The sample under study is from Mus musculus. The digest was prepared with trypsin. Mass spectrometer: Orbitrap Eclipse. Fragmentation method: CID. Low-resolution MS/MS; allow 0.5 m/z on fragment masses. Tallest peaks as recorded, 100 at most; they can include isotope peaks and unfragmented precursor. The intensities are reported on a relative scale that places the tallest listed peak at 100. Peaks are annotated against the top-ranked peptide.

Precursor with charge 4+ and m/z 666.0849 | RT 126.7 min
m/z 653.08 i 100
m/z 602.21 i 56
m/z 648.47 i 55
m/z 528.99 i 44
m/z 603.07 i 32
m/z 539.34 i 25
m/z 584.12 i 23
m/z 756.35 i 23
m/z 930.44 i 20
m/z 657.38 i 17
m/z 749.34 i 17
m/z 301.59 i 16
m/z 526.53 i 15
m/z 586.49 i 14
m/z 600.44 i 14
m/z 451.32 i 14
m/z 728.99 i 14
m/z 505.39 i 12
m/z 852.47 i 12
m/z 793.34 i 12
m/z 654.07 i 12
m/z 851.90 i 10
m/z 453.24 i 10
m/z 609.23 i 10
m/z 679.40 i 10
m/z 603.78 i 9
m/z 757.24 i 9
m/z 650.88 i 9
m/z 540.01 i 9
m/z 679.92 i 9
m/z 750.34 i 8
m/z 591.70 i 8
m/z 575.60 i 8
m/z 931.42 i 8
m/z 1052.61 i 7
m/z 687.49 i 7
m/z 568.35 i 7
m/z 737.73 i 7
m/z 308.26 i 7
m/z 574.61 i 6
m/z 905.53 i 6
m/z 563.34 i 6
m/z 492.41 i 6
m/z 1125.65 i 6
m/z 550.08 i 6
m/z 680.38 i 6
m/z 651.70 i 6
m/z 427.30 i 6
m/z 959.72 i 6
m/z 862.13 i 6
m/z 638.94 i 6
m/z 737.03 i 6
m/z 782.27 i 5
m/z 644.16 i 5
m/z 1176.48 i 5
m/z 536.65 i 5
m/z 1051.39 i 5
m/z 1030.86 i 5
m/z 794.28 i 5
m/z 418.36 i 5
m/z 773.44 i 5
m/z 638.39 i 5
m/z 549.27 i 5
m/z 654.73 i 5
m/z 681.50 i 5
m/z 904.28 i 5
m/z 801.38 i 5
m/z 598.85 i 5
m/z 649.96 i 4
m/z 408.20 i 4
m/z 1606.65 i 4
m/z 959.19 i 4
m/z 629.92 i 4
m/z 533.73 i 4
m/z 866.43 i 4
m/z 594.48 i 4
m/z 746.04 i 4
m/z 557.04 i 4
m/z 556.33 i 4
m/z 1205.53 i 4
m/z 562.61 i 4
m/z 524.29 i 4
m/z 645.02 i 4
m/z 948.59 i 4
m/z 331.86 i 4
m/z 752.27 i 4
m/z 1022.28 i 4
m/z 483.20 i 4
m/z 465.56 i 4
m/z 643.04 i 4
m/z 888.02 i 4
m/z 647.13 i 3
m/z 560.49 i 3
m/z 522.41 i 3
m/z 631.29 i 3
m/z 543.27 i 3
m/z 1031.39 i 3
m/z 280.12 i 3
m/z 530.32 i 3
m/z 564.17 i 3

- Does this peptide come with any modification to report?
  Yes. Modification entry: a TMTpro tag on the N-terminus.

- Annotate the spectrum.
  y5^2+ 301.59, y3 418.36, b2 or y4 505.39, y9^2+ 528.99, b6^2+ 539.34, y5-H2O 584.12, y10^2+ 586.49, y5 602.21, y11^2+ 650.88, b8^2+ 653.08, y12^2+ 679.40, y13^2+ 728.99, b10^2+ 746.04, y6 749.34, y6 M+1 750.34, y14^2+ 793.34, b12^2+ 851.90, y15^2+ 866.43, b5 930.44, b5 M+1 931.42, b7 1205.53

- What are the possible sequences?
  1. [TMTpro]-TVYFDFQVGEDPPLFPSENR (0.99)

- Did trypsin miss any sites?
  The peptide contains none.

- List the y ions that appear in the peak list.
  y3, y5, y6, y9, y10, y11, y12, y13, y14 and y15.

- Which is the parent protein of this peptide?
  Transmembrane emp24 domain-containing protein 7 (Tmed7, D3YZZ5), residues 121 to 140.